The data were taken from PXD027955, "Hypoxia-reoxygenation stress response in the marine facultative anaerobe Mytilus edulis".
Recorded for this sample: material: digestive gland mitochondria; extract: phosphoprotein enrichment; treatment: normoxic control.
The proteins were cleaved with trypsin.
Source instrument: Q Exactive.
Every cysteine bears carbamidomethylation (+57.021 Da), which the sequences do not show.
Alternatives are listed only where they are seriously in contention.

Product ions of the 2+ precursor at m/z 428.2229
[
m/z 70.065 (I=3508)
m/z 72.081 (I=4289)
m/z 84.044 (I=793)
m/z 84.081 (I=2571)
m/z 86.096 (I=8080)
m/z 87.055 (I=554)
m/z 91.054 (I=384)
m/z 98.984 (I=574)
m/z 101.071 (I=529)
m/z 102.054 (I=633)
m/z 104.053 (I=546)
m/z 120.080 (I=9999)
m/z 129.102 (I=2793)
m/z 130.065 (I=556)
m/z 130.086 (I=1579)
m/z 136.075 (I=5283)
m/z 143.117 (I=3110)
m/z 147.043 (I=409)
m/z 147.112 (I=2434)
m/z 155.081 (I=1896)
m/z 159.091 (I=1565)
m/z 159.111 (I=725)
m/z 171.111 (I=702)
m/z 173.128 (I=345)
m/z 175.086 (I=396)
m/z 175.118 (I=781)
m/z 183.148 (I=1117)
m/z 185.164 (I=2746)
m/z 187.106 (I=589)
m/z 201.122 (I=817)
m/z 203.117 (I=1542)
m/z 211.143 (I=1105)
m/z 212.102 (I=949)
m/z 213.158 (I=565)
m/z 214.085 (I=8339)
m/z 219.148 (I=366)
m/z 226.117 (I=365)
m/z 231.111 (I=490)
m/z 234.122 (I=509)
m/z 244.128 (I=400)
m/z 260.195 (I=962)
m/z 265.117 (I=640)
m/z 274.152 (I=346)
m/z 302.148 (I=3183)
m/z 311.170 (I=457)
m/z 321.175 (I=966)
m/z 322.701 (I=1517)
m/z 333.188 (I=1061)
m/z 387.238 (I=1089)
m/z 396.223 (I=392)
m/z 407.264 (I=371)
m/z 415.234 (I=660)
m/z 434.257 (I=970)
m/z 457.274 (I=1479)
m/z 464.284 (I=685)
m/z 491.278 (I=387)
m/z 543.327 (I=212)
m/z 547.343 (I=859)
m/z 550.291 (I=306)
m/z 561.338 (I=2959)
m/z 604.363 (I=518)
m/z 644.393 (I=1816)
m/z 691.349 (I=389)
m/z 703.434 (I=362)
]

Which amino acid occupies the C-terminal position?
Lysine, K.

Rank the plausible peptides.
FM(ox)PGFLK
Probability: 99%
Other possibilities: none

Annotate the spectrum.
147.11 y1, 260.20 y2, 407.26 y3, 464.28 y4, 561.34 y5, 129.10 y1-H2O, 130.09 y1-NH3, 691.35 y6-NH3, 231.11 b2-CH4SO, 396.22 precursor-CH4SO++, 302.15 internal PGF, 415.23 internal PGFL, 70.07 immonium P, 84.08 immonium K-NH3, 86.10 immonium L/I, 104.05 immonium M, 120.08 immonium F

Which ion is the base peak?
m/z 120.080 corresponds to immonium F, i.e. the immonium ion of phenylalanine.